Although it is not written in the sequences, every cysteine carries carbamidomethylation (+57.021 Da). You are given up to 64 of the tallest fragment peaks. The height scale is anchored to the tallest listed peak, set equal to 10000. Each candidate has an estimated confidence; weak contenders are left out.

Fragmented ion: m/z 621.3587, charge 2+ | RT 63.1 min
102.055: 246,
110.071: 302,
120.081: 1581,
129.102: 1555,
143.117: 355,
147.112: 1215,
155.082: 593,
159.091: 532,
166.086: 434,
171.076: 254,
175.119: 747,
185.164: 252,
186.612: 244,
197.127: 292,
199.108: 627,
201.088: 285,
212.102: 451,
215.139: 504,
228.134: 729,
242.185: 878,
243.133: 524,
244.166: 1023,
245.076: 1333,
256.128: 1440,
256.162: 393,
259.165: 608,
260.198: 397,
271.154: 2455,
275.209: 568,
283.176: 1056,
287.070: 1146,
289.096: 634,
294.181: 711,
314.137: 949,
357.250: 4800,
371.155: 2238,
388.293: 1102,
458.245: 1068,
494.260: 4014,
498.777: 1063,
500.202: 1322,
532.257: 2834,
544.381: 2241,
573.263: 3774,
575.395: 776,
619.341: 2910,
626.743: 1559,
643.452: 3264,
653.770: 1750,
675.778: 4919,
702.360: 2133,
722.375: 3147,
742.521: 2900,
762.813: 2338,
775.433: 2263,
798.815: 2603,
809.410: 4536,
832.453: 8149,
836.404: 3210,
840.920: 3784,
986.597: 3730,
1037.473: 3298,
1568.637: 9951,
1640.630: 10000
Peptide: [Formyl]-NIDEVVGVLKK (confidence 0.85)
Mods: formylation on the N-terminus
Formula: C55H96N14O18
Mass error: +0.1 ppm
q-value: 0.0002
Source protein: Coatomer subunit beta (CHLRE_04g217921v5, A0A2K3DTG4)
Protein positions: 350-360
Order not shown by the fragments: N1-I2, G7-V8
Marked peaks: 102.055 (imm(E)), 129.102 (y1-H2O+), 147.112 (y1+), 228.134 (a2+), 256.128 (b2+), 275.209 (y2+), 371.155 (b3+), 388.293 (y3+), 500.202 (b4+), 544.381 (y5+), 643.452 (y6+), 742.521 (y7+), 836.404 (b8-H2O+), 986.597 (y9+)

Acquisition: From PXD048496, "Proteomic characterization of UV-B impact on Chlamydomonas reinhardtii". Biological source: Chlamydomonas reinhardtii. Cells disrupted with glass beads; membrane-enriched pellet solubilized in SDS/Laemmli, stacked in NuPAGE gel, in-gel trypsin digestion; nanoLC-MS/MS on a C18 column with 120-min gradient, Q Exactive HF, label-free. Recorded for this sample: material: cells, membrane-enriched pellet; treatment: control (UV-B blocked); time: 16 h; medium: High Salt Medium. Protein cleavage by trypsin. Instrument used: Q Exactive HF.